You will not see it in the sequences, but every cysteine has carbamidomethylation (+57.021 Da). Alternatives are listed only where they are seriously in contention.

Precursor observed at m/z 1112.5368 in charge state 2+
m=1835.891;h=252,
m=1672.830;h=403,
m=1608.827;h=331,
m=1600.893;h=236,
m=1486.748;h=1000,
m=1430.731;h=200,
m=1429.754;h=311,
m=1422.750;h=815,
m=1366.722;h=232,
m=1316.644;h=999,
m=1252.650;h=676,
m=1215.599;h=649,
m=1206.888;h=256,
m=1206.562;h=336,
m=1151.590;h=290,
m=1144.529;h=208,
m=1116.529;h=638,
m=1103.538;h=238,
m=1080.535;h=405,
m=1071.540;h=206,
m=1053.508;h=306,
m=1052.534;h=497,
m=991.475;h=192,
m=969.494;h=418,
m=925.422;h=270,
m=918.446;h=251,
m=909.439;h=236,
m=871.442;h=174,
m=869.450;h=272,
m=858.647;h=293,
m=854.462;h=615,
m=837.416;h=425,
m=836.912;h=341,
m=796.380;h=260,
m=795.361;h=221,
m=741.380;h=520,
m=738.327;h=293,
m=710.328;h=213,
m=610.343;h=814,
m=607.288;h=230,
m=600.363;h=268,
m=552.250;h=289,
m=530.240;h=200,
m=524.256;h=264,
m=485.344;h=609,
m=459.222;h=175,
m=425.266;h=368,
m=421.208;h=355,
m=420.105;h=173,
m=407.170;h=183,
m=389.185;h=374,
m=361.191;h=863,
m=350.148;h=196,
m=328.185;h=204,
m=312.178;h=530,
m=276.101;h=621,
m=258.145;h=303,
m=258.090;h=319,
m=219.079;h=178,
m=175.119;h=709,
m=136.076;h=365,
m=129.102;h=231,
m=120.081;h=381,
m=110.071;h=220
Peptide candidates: {"MSGIYWGLTVM[Oxidation]DLMGQLHR": "secure, 99%"}
Mods: oxidation on M11 | Chemical formula: C98H154N26O27S3 | Calculated mass: 2223.0639 Da | Error: -2.2 ppm | Precursor neutral mass: 2223.059 Da
Peak assignments:
1486.748,y13
1316.644,y11
361.191,a4
1422.750,y13-CH4SO
610.343,y5
175.119,y1
1252.650,y11-CH4SO
1215.599,y10
1116.529,y9
276.101,b3
854.462,y7
312.178,y2
741.380,y6
1052.534,y9-CH4SO
837.416,y14 2+ isotope
969.494,y8
1080.535,prec-CH4SO 2+
1672.830,y14
389.185,b4
425.266,y3
136.076,imm Y
421.208,SGIY internal
836.912,y14 2+
1608.827,y14-CH4SO
258.090,b3-H2O
258.145,SGI internal
738.327,b6
552.250,b5
524.256,a5
1835.891,y15
918.446,y15 2+
1103.538,prec-H2O 2+
909.439,y15-H2O 2+
110.071,imm H
710.328,a6
350.148,YW internal
991.475,b9-H2O
407.170,YWG internal
219.079,b2

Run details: Source species: Homo sapiens. The digesting enzyme was trypsin. Fragmentation method: HCD.